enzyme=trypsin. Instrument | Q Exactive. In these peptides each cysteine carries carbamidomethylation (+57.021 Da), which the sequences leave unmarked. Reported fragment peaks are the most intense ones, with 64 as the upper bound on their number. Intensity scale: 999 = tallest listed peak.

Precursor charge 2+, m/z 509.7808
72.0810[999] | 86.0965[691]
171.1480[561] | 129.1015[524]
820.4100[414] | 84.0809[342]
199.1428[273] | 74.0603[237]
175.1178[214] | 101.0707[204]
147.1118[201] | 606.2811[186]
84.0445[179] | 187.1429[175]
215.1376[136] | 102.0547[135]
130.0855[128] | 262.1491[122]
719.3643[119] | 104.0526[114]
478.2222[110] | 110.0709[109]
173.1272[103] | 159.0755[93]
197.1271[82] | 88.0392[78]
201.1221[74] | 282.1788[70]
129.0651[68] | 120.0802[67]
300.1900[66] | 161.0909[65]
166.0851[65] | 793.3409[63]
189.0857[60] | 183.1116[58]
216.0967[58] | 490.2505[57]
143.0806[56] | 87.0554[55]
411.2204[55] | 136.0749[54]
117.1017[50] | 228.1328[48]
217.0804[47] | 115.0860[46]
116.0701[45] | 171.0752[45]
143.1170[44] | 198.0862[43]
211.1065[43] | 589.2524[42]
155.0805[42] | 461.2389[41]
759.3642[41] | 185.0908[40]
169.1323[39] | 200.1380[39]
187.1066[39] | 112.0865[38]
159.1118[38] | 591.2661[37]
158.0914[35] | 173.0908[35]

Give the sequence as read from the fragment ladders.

For precursor m/z 509.7808 and charge 2+: neutral mass 1017.547 Da.

The y series goes from the C-terminus, and its starting value is water plus a proton (19.018):
y1 175.1178: +156.1000 = R
y2 262.1491: +87.0313 = S
y4 478.2222: +216.0731 = a gap that could be D + T, or E + S
y5 606.2811: +128.0589 = Q
y6 719.3643: +113.0832 = L/I
y7 820.4100: +101.0457 = T
MH+ exceeds the last y ion by 198.14, corresponding to perhaps V + V

b series (read from the N-terminus; start 1.007, a proton):
b2 199.1428: +198.1355 = perhaps V + V
b3 300.1900: +101.0472 = T

The steps fix [gap 198.1355]TLQ[gap 216.0731]SR, where a mass stands for residues that they leave open. L stands for leucine or isoleucine, which have the same mass.

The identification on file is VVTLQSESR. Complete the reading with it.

198.1355 Da is VV, whose residues add up to 198.137.
216.0731 Da is SE, whose residues add up to 216.075.
Total: 1017.545 Da calculated, 1017.547 Da from the precursor.

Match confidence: 99%
Peak identities:
72.0810,V immonium
86.0965,L/I immonium
171.1480,a2
820.4100,y7
199.1428,b2
74.0603,T immonium
175.1178,y1
101.0707,Q immonium
606.2811,y5
84.0445,E-H2O immonium
187.1429,int(TL-CO)
215.1376,int(TL)
102.0547,E immonium
262.1491,y2
719.3643,y6
478.2222,y4
173.1272,int(VT-CO)
197.1271,int(TL-H2O)
201.1221,int(VT)
282.1788,b3-H2O
300.1900,b3
189.0857,int(SE-CO)
183.1116,int(VT-H2O)
216.0967,int(QS)
217.0804,int(SE)
198.0862,int(QS-H2O)
589.2524,y5-NH3
112.0865,R-NH3 immonium
158.0914,y1-NH3